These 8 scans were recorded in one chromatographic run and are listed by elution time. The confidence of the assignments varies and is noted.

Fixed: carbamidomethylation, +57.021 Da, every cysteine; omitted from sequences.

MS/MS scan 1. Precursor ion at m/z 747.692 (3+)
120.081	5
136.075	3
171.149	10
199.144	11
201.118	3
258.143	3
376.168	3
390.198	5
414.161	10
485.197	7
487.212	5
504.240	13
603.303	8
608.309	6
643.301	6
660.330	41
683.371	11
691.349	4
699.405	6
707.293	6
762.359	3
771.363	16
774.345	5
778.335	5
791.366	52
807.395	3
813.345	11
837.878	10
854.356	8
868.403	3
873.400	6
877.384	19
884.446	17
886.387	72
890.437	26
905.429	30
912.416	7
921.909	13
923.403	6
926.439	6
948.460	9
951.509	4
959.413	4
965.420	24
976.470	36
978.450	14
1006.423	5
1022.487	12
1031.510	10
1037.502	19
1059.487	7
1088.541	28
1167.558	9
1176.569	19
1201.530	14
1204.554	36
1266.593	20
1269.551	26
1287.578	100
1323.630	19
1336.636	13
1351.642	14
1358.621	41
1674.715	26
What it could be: {"VVISAPSNDAPMFVMGVNNEK + a sodium ion in place of a proton (+21.982 Da) (site open)": "fairly high, 90%"}
Peak assignments: Imm-F = 120.081, a2 = 171.149, b2 = 199.144, y2-H2O = 258.143, internal PMF = 376.168, y3 = 390.198, y4-NH3 = 487.212, y4 = 504.240, y5 = 603.303, y6-NH3 = 643.301, y6 = 660.330, y7-NH3 = 774.345, y7 = 791.366, y8-NH3 = 873.400, y16-H2O 2+ = 877.384, y16 2+ = 886.387, y8 = 890.437, b9 = 905.429, y17 2+ = 921.909, y18 2+ = 965.420, b10 = 976.470, y9 = 1037.502, a12 = 1176.569, b12 = 1204.554, a13 = 1323.630, y12 = 1336.636, b13 = 1351.642, y15 = 1674.715

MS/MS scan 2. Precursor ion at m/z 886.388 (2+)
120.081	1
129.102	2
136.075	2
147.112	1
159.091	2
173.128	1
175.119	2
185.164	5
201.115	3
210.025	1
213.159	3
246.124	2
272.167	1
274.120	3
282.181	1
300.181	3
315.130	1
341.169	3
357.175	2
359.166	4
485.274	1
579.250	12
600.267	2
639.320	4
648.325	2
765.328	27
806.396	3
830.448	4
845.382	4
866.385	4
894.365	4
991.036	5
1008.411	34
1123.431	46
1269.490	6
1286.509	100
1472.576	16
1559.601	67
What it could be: {"LVSWYDNEWGYSN[Ammonia-loss]R": "medium, 70%"}
Peak assignments: Imm-Y = 136.075, Imm-W = 159.091, y1 = 175.119, a2 = 185.164, b2 = 213.159, b3-H2O = 282.181, y3 = 359.166, y5 = 579.250, y6 = 765.328, y7 = 894.365, y8 = 1008.411, y9 = 1123.431, y10-NH3 = 1269.490, y10 = 1286.509, y11 = 1472.576, y12 = 1559.601

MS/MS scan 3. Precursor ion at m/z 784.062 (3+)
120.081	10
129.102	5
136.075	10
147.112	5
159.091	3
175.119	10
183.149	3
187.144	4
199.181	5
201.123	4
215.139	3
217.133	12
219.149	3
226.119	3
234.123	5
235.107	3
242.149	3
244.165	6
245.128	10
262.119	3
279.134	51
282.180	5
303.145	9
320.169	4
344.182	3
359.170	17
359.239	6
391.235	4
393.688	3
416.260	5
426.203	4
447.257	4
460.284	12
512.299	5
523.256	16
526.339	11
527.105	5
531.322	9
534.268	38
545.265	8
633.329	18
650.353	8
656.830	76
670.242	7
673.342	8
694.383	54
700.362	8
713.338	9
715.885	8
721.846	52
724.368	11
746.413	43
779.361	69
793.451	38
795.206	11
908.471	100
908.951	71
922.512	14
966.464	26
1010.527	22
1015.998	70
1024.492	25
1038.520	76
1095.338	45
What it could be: {"YRVDVLYEGPLDDVYATAIR, carrying a sodium ion in place of a proton (+21.982 Da) at an undetermined site": "fairly high, 90%"}
Peak assignments: Imm-Y = 136.075, y1 = 175.119, internal YA = 235.107, b2-NH3 = 303.145, b2 = 320.169, y3 = 359.239, y4 = 460.284, y5 = 531.322, b4 = 534.268, b5 = 633.329, y12 2+ = 656.830, y6 = 694.383, b12-NH3 2+ = 713.338, b12 2+ = 721.846, b6 = 746.413, b13 2+ = 779.361, y7 = 793.451, y8 = 908.471, y16 2+ = 908.951, y17 2+ = 966.464, a8 = 1010.527, y18 2+ = 1015.998, b8 = 1038.520

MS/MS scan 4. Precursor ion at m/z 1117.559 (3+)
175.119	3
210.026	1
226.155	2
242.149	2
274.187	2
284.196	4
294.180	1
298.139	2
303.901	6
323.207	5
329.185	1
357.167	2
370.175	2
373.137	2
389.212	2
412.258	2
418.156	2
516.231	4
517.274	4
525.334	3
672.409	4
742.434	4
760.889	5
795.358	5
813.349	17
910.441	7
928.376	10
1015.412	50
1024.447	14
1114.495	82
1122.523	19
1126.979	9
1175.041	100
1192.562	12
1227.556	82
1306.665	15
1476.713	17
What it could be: {"IGLIQFQISPPKPDMENNVIVSDYTQMDR via the M+2 peak": "fairly high, 90%"}
Peak assignments: y1 = 175.119, internal PK = 226.155, internal IQ = 242.149, b3 = 284.196, internal PPK = 323.207, internal GLIQ = 412.258, internal IQFQ = 517.274, b5 = 525.334, b6 = 672.409, y6-H2O = 795.358, y6 = 813.349, y7 = 928.376, y8 = 1015.412, y9 = 1114.495, y20 2+ = 1175.041, y10 = 1227.556, y25 2+ = 1476.713

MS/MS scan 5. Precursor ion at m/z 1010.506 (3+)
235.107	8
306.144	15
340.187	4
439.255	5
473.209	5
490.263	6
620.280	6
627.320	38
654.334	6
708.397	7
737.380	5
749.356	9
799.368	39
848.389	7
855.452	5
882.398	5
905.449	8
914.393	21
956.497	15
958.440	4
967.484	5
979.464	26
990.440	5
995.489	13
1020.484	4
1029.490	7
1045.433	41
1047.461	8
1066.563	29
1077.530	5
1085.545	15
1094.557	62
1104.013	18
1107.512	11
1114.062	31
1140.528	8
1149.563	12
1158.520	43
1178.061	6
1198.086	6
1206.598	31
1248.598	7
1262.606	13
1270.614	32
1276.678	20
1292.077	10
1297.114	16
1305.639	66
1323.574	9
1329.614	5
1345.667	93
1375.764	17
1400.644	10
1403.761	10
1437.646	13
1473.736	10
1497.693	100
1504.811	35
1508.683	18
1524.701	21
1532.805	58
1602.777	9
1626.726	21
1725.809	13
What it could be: no reliable match

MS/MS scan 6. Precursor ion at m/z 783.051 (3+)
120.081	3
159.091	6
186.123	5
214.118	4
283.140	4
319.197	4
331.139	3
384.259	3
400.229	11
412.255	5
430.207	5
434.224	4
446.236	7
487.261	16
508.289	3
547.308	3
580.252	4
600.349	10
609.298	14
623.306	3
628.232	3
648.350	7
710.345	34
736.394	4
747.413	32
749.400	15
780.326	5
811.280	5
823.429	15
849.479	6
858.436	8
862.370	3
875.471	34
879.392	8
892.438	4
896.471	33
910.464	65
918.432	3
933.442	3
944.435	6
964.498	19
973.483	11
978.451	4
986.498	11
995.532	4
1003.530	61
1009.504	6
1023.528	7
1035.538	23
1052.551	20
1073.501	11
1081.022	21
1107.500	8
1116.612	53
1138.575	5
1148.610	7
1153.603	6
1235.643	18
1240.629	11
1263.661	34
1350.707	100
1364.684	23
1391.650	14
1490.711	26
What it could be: {"WGSAGADIVVESTGVFTTLDTAK + a sodium ion in place of a proton (+21.982 Da) (site open)": "fairly high, 90%"}
Peak assignments: Imm-F = 120.081, Imm-W = 159.091, y3 = 319.197, b3 = 331.139, y4 = 434.224, y5 = 547.308, y6 = 648.350, y7 = 749.400, b8 = 780.326, b9 = 879.392, y8 = 896.471, y19-H2O 2+ = 964.498, y19 2+ = 973.483, b10 = 978.451, y9 = 995.532, y10-NH3 = 1035.538, y10 = 1052.551, y22 2+ = 1081.022, b11 = 1107.500, y11 = 1153.603, y12 = 1240.629

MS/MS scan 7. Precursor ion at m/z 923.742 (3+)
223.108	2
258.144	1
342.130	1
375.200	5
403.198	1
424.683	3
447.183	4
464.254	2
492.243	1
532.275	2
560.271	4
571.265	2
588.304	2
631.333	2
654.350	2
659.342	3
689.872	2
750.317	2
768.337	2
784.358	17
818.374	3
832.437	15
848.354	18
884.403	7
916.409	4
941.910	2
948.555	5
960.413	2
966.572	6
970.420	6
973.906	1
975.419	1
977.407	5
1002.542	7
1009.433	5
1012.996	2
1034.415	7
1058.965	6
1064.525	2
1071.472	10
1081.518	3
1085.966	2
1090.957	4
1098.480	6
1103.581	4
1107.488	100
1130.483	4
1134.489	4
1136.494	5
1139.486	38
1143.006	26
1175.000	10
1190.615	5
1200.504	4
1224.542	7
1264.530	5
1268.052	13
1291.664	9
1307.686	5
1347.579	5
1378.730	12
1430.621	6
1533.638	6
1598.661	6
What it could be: {"GLSYAPYADLVWFETGEPNM[Oxidation]DEAR with a sodium ion in place of a proton (+21.982 Da); the site is not settled": "low, 40%"}
Peak assignments: b3 = 258.144, y3 = 375.200, b4-H2O = 403.198, y7 2+ = 424.683, internal PYAD = 447.183, b5 = 492.243, internal PYADL = 560.271, internal PYADLV = 659.342, y7-CH4SO = 784.358, y7 = 848.354, y15-CH4SO 2+ = 884.403, y15 2+ = 916.409, y16-CH4SO 2+ = 941.910, y9-CH4SO = 970.420, y16 2+ = 973.906, y8 = 977.407, y17 2+ = 1009.433, y9 = 1034.415, y18-CH4SO 2+ = 1058.965, y10-CH4SO = 1071.472, y18 2+ = 1090.957, y19-CH4SO 2+ = 1107.488, y19-H2O 2+ = 1130.483, y19 2+ = 1139.486, y20-CH4SO 2+ = 1143.006, y20 2+ = 1175.000, y23-H2O 2+ = 1347.579

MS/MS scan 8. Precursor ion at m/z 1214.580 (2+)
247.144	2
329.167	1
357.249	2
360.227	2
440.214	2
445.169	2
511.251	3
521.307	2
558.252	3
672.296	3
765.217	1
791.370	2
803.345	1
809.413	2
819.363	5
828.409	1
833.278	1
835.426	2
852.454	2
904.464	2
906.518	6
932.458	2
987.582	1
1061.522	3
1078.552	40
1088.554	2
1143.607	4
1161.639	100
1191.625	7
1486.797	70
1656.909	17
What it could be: {"VFIMDNCEDIIPEW[Dioxidation]LNFIK": "low, 40%"}
Peak assignments: b2 = 247.144, b3 = 360.227, internal PEW[Dioxidation] = 445.169, y4 = 521.307, internal IPEW[Dioxidation] = 558.252, internal PEW[Dioxidation]LN = 672.296, internal PEW[Dioxidation]LNF = 819.363, y6-NH3 = 835.426, y6 = 852.454, y8-NH3 = 1061.522, y8 = 1078.552, y9 = 1191.625

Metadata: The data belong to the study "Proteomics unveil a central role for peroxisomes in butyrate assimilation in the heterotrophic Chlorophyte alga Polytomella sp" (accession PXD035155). The sample was obtained from Polytomella sp. SAG 198.80. Conditions of this sample: strain: SAG 198.80; material: cells; medium: HBP medium with butyrate (1 gC/L); time: exponential growth phase. Protein cleavage by trypsin. Measured on Q Exactive HF.